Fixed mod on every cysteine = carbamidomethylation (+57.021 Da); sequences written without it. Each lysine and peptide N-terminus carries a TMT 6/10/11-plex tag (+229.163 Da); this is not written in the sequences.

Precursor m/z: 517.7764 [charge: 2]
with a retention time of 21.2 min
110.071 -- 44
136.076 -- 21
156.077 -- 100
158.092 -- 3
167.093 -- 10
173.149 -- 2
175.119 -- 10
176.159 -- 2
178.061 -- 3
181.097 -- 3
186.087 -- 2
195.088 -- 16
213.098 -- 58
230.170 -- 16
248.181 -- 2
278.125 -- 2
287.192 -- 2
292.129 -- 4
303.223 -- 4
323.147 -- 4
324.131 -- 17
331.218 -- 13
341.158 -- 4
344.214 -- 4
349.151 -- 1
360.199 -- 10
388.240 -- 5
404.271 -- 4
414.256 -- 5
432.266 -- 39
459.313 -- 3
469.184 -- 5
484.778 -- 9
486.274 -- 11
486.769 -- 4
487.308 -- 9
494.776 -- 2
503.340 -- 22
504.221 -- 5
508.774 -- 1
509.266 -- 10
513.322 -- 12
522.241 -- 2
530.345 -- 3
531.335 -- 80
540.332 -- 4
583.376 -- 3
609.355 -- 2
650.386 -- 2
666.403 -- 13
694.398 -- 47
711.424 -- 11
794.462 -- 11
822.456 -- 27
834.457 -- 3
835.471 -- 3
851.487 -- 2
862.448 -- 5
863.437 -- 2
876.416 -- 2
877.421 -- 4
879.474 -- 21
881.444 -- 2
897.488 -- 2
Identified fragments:
ion	m/z
H immonium	110.07
Y immonium	136.08
y1	156.08
internal-QG-CO	158.09
internal-QG	186.09
y2-H2O	195.09
y2	213.10
whole tag	230.17
internal-YQ	292.13
a1	303.22
y3-H2O	323.15
y3-NH3	324.13
b1	331.22
y3	341.16
internal-YQG	349.15
a2	404.27
b2-H2O	414.26
b2	432.27
a3	503.34
y4	504.22
precursor-H2O 2+	508.77
precursor-NH3 2+	509.27
b3-H2O	513.32
b3	531.34
a4	666.40
b4	694.40
a5	794.46
b5	822.46
a6	851.49
b6-NH3	862.45
b6	879.47
Assignment: TTVYQGH
Chance of being right: 99%
Modifications: only the fixed ones; Formula: C43[13C]4H72N11[15N]O14; Monoisotopic mass: 1033.5395 Da; Measured neutral mass: 1033.538 Da; Specificity: one end was not made by the enzyme; Stretches of unproven order: none

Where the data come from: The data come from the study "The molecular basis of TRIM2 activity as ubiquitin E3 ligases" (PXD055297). Organisms in this study: Homo sapiens and Mus musculus. Conditions of this sample: method: TMT isobaric labelling, high pH reversed-phase fractionation, nanoLC-MS/MS DDA; fraction: fraction 7. Protease used: trypsin. Fragment ions were generated by HCD.